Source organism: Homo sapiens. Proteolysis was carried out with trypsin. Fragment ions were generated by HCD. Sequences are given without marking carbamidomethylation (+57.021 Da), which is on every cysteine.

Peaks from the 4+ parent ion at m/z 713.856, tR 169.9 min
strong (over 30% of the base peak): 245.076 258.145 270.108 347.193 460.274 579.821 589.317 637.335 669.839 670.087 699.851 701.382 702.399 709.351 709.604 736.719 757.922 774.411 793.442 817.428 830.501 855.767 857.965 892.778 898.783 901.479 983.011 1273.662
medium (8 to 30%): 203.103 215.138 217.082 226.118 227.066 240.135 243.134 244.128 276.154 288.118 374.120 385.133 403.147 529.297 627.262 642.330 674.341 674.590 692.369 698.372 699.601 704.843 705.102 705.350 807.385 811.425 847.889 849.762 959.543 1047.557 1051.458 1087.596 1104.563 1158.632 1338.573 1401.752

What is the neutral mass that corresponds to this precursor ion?
2851.395 Da, from (m/z − 1.00728) × 4.

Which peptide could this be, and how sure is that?
GTEDELDKYSEALKDAQEKLELAEK (confident, 99%)

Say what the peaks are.
y2 at 276.154, y3 at 347.193, y4 at 460.274, y5 at 589.317, y6 at 702.399, y7 at 830.501, y8 at 959.543, y9 at 1087.596, y10 at 1158.632, y10^2 at 579.821, y11 at 1273.662, y11^2 at 637.335, y12 at 1401.752, y12^2 at 701.382, y13^2 at 757.922, y14^2 at 793.442, y14^3 at 529.297, y15^2 at 857.965, y16^2 at 901.479, y17^2 at 983.011, y18^3 at 698.372, y19^2 at 1104.563, y19^3 at 736.719, y20^3 at 774.411, y21^3 at 817.428, y22^3 at 855.767, y23^3 at 898.783, y23^4 at 674.341, y24^4 at 699.601, b3 at 288.118, b4 at 403.147, b9 at 1051.458, b12 at 1338.573, b15^2 at 847.889, y2-18 at 258.145, y12-18^2 at 692.369, b3-18 at 270.108, b4-18 at 385.133, b6-18 at 627.262, precursor-18^4 at 709.351, precursor-17^4 at 709.604, EL-28 internal at 215.138, SE internal at 217.082, ED-18 internal at 227.066, EL internal at 243.134, DK internal at 244.128, ED internal at 245.076, EDE internal at 374.120, y23^4+i at 674.590, y24^4+i at 699.851